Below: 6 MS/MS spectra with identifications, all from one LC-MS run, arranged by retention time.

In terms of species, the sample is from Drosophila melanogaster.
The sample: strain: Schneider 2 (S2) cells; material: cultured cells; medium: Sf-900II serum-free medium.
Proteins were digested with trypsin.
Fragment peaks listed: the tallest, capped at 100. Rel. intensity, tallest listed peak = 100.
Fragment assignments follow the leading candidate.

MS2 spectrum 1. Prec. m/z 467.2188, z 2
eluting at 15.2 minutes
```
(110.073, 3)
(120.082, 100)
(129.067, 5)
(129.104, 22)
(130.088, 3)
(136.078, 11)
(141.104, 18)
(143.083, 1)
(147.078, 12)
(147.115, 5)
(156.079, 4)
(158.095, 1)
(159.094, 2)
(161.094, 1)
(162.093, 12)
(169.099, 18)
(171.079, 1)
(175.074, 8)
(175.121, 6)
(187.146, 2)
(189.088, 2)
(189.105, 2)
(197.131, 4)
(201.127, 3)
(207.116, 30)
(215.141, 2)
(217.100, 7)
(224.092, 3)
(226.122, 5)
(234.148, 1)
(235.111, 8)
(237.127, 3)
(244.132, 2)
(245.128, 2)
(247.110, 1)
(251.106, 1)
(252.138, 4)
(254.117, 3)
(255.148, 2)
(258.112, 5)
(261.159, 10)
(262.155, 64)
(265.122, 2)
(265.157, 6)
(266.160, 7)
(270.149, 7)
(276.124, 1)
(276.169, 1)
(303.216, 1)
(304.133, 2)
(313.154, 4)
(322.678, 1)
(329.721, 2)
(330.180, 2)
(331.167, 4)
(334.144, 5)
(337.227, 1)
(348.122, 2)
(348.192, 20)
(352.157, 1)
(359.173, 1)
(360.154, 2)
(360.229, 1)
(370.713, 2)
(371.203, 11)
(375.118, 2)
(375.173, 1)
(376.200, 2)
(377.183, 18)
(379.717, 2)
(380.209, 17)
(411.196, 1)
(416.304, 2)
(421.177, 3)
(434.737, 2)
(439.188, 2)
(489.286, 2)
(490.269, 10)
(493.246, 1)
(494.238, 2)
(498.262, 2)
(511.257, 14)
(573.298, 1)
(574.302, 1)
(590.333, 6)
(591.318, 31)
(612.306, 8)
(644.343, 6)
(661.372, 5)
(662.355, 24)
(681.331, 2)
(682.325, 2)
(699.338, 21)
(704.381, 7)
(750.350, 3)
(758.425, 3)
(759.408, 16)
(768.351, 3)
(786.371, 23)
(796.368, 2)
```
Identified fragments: F immonium 120.082, y1-H2O+ 129.104, y1-NH3+ 130.088, Y immonium 136.078, y1+ 147.115, a2+ 207.116, b2-H2O+ 217.100, b2+ 235.111, y2-NH3+ 244.132, int SST-H2O 258.112, y2+ 261.159, int SST 276.124, b3-H2O+ 304.133, y3-H2O+ 330.180, y3-NH3+ 331.167, int STY-H2O 334.144, y3+ 348.192, int STY 352.157, int SSTY 439.188, y4-H2O+ 493.246, y4+ 511.257, y5+ 612.306, y6-H2O+ 681.331, y6+ 699.338, y7+ 786.371
Leading candidate: FSSTYSNK 99%
Elemental formula: C41H60N10O15
Explained intensity: 42%
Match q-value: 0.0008
Taxon: Drosophila melanogaster
Precursor neutral mass: 932.423 Da

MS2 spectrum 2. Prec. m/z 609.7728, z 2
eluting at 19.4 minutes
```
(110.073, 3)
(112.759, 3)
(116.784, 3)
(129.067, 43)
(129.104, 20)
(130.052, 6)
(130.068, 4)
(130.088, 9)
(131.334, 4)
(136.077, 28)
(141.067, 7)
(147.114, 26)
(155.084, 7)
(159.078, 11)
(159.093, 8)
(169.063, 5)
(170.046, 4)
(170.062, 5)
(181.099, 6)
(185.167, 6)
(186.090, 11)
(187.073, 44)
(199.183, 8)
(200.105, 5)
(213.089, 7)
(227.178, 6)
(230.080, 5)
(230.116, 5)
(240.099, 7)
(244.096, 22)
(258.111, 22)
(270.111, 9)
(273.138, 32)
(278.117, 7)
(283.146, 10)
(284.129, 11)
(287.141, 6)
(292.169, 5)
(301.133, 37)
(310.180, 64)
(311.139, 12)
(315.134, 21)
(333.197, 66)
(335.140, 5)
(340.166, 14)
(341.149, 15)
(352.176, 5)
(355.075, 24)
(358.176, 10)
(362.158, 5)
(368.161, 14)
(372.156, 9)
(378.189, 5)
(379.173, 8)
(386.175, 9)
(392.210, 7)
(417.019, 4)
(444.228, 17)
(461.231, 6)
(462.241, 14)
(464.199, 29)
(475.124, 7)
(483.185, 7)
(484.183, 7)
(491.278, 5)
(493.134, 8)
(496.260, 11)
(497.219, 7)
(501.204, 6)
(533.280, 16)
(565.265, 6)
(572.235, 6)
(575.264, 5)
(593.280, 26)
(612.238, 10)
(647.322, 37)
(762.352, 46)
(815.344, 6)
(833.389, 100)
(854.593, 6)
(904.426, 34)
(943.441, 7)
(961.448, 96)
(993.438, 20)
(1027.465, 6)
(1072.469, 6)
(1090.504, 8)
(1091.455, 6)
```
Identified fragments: b2+ 129.067, y1-H2O+ 129.104, y1-NH3+ 130.088, y1+ 147.114, int GE-CO 159.078, W immonium 159.093, int GE-H2O 169.063, int NA 186.090, int GE 187.073, int GAA 200.105, int DN 230.080, a3+ 230.116, b3-H2O+ 240.099, int GEG 244.096, b3+ 258.111, b4+ 315.134, y2+ 333.197, a5+ 358.176, b5-H2O+ 368.161, int AADN 372.156, b5+ 386.175, y3-H2O+ 444.228, y3+ 462.241, y4+ 533.280, b7+ 572.235, y5+ 647.322, y6+ 762.352, y7+ 833.389, y8+ 904.426, y9-H2O+ 943.441, y9+ 961.448
Leading candidate: AGEGAADNAEWK 99%
Elemental formula: C51H75N15O20
Explained intensity: 56%
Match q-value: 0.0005
Precursor neutral mass: 1217.531 Da

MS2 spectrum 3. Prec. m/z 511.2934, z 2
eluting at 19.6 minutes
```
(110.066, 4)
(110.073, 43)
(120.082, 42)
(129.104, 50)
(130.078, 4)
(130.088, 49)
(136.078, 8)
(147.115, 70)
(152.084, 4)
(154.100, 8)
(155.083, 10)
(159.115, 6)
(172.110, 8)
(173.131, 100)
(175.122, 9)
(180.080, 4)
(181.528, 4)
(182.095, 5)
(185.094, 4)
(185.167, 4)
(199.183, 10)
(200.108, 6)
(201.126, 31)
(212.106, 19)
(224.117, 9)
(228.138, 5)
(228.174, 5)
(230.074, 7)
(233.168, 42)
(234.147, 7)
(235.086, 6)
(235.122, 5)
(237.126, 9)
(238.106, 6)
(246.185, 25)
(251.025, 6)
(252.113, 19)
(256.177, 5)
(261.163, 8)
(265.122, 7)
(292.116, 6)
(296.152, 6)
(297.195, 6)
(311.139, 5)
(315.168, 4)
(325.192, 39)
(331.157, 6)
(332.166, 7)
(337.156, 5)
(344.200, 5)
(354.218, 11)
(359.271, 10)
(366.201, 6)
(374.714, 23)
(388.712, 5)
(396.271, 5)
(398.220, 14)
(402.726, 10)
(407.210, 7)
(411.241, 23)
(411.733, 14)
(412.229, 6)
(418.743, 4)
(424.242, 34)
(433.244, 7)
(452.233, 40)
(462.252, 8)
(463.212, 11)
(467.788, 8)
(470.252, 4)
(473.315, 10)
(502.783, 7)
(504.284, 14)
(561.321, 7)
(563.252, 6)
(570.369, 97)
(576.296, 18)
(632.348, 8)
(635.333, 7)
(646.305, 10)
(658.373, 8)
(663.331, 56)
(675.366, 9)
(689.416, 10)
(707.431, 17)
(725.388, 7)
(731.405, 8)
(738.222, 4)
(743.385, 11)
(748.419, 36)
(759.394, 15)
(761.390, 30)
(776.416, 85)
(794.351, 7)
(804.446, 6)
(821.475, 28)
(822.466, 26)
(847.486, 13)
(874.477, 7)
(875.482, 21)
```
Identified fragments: H immonium 110.073, y1-H2O+ 129.104, y1-NH3+ 130.088, y1+ 147.115, a2+ 173.131, b2+ 201.126, int PN 212.106, int NH-CO 224.117, int LN 228.138, y2-H2O+ 228.174, int HP 235.122, y2+ 246.185, int NH 252.113, b3+ 315.168, int PNI 325.192, b6++ 332.166, y6++ 354.218, y3+ 359.271, b7++ 388.712, y7-NH3++ 402.726, y7++ 411.241, b4+ 452.233, int LNHP 462.252, int NHPN 463.212, y8++ 467.788, y4+ 473.315, p-NH3++ 502.783, y5+ 570.369, a6+ 635.333, b6-NH3+ 646.305, b6+ 663.331, y6+ 707.431, a7+ 748.419, b7-NH3+ 759.394, b7+ 776.416, y7-NH3+ 804.446, y7+ 821.475, a8+ 847.486, b8+ 875.482
Leading candidate: SLNHPNIVK 99%
Elemental formula: C45H76N14O13
Explained intensity: 63%
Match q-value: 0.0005
Taxon: Drosophila melanogaster
Precursor neutral mass: 1020.572 Da

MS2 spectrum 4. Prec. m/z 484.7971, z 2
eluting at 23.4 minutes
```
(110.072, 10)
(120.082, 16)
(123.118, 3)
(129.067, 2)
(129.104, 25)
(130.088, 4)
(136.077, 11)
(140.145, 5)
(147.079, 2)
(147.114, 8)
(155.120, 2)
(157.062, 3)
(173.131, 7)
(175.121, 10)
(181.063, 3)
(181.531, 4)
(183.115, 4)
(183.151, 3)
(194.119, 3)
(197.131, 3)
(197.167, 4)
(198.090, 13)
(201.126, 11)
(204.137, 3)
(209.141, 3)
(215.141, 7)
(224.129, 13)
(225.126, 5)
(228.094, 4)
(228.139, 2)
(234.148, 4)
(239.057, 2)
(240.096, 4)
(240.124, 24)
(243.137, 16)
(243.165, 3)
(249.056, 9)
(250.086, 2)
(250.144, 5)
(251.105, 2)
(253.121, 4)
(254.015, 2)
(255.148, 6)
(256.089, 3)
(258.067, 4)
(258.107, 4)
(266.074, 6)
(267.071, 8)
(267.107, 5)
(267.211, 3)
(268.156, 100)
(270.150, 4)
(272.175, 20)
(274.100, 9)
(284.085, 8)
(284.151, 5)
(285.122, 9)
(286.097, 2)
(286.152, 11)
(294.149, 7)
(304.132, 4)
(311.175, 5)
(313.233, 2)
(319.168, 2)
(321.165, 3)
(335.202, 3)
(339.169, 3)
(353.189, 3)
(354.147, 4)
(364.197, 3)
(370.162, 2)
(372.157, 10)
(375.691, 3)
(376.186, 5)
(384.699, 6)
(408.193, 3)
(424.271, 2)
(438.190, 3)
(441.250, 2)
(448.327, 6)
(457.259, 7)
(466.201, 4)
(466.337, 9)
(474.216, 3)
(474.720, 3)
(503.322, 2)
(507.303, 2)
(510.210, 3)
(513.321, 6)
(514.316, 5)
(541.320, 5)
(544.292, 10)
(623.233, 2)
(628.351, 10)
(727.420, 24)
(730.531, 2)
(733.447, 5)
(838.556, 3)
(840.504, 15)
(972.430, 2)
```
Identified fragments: y1+ 175.121, y2-NH3+ 255.148, y2+ 272.175, y5+ 628.351, y6+ 727.420, y7+ 840.504
Leading candidate: KLVNLEPR 90%
Elemental formula: C43H77N13O12
Explained intensity: 13%
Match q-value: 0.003
Taxon: Drosophila melanogaster
Precursor neutral mass: 967.580 Da

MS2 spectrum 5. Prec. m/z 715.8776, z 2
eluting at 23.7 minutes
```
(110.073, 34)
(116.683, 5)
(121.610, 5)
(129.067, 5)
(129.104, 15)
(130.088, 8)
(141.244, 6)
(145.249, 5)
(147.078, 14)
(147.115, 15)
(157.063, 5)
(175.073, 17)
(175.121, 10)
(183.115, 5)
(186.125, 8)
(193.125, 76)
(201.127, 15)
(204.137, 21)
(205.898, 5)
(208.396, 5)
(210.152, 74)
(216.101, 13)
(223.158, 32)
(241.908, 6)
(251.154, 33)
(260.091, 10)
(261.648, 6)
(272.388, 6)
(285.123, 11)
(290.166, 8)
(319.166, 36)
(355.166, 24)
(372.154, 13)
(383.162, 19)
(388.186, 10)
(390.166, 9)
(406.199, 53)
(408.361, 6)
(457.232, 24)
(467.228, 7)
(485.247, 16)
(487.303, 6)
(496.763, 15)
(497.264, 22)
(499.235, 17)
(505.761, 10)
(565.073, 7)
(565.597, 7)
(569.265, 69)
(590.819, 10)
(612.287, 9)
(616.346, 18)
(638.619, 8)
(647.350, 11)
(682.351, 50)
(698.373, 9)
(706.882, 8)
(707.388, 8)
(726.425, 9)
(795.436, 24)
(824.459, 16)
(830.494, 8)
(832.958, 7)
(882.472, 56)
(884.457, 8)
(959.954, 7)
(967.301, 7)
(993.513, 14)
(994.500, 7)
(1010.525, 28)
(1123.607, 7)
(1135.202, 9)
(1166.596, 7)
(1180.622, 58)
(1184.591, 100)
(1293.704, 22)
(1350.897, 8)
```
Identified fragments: H immonium 110.073, y1+ 175.121, a2+ 223.158, b2+ 251.154, b3-H2O+ 290.166, y4+ 487.303, y9-H2O++ 496.763, y9++ 505.761, y11++ 590.819, y5+ 616.346, y12++ 647.350, p-H2O++ 706.882, p-H2O++ isotope 707.388, y7+ 824.459, y9+ 1010.525, y10+ 1123.607, y11+ 1180.622, y12+ 1293.704
Leading candidate: HLGLGEHAEQALR 99%
Elemental formula: C61H99N21O19
Explained intensity: 24%
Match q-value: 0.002
Taxon: Drosophila melanogaster
Precursor neutral mass: 1429.741 Da

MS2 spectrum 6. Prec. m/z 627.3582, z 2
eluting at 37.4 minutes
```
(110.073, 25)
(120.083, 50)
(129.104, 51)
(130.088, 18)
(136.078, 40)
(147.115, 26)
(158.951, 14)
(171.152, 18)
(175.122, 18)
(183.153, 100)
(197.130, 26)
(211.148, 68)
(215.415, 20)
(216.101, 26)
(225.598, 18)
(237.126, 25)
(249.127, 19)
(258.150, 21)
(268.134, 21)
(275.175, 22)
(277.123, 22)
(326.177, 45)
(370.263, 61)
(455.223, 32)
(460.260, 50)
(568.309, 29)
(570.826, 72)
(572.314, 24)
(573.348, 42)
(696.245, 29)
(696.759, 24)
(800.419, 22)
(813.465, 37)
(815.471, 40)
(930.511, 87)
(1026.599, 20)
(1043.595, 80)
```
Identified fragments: y1-H2O+ 129.104, y1-NH3+ 130.088, y1+ 147.115, a2+ 183.153, b2+ 211.148, y2-NH3+ 258.150, y2+ 275.175, int PLD 326.177, int PLDE 455.223, y4+ 460.260, b5+ 568.309, y10++ 570.826, y5+ 573.348, y7+ 815.471, y8+ 930.511, y9+ 1043.595
Leading candidate: LPLDELLGQQK 99%
Elemental formula: C56H96N14O18
Explained intensity: 58%
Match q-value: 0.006
Taxon: Drosophila melanogaster
Precursor neutral mass: 1252.702 Da